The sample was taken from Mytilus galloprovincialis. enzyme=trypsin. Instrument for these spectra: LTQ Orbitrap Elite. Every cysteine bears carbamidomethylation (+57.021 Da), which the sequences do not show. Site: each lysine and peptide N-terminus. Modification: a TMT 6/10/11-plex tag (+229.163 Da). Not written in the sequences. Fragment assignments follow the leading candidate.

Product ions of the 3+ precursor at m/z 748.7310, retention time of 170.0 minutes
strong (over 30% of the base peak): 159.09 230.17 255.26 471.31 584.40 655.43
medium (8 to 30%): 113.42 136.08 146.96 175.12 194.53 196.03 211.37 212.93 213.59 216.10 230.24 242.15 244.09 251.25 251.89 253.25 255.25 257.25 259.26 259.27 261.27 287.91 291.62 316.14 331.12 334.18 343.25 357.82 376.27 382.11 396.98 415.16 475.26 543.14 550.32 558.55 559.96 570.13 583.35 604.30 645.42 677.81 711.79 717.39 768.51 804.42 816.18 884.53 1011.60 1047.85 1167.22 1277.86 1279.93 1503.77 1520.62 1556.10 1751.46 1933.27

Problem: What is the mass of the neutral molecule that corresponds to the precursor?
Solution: 2243.171 Da, where the mass equals 3 times (m/z − 1.00728).

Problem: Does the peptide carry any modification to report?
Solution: No, none to report.

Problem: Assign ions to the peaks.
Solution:
655.43 → b4
584.40 → b3
471.31 → b2
159.09 → Imm-W
230.17 → cleaved tag
604.30 → y5
1011.60 → b7
175.12 → y1
343.25 → b1
804.42 → y7
768.51 → b5
475.26 → y4
717.39 → y6
331.12 → internal-DQS

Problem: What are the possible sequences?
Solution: LQLALQDWDQSIETAQR, 0.99

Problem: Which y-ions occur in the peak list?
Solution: y1, y4, y5, y6 and y7.

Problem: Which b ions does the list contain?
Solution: b1, b2, b3, b4, b5 and b7.